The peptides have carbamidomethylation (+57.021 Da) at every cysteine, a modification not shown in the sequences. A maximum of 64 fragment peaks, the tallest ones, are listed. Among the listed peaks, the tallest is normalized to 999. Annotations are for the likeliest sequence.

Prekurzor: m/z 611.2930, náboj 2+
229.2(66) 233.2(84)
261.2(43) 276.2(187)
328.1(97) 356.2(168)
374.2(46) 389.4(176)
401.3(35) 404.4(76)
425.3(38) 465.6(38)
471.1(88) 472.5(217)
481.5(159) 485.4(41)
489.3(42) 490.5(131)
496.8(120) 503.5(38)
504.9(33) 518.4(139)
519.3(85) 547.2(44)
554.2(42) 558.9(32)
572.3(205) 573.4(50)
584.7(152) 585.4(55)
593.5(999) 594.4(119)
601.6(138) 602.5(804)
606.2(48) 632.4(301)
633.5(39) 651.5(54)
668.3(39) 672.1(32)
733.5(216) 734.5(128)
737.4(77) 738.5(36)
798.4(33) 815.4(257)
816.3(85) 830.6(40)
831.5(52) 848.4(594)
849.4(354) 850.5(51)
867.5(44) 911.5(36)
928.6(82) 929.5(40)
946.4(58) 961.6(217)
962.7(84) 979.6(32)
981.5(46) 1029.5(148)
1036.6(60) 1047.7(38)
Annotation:
a2+: 233.2
b2+: 261.2
y2+: 276.2
b3-H2O+: 356.2
b3+: 374.2
y3+: 389.4
y8-H2O++: 472.5
y8++: 481.5
b4+: 489.3
y4+: 518.4
b5-H2O+: 572.3
b5-H2O+ isotope: 573.4
parent-H2O++: 602.5
y5+: 632.4
y5+ isotope: 633.5
y6+: 733.5
y6+ isotope: 734.5
b7-H2O+: 815.4
b7-H2O+ isotope: 816.3
y7-H2O+: 830.6
y7-NH3+: 831.5
y7+: 848.4
y7+ isotope: 849.4
b8-H2O+: 928.6
b8+: 946.4
y8+: 961.6
y8+ isotope: 962.7
b9+: 1047.7
Best match: EMIDTNEITR, confident
Precursor error: +0.6 ppm | Intensity explained: 60% | Bond coverage: 8 of 9 | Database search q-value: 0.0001 | Precursor neutral mass: 1220.571 Da | Order not fixed by the main ion series: E1-M2

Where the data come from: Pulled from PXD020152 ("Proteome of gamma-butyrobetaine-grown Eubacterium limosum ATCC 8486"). The sample was taken from Eubacterium limosum. Cells lysed (RIPA, urea/thiourea), TCA precipitated, reduced, alkylated, trypsin digested; online 2D LC (high-pH C18 in 8 fractions, then low-pH C18) on Orbitrap Fusion, data-dependent MS/MS. Recorded for this sample: strain: ATCC 8486; genome: CP019962.1; material: cells; treatment: gamma-butyrobetaine as growth substrate; dose: 50 mM; medium: defined anaerobic low salt medium. Protease for the digest: trypsin. The mass spectrometer used for acquisition was Orbitrap Fusion. MS2 resolution: low (0.5 m/z tolerance).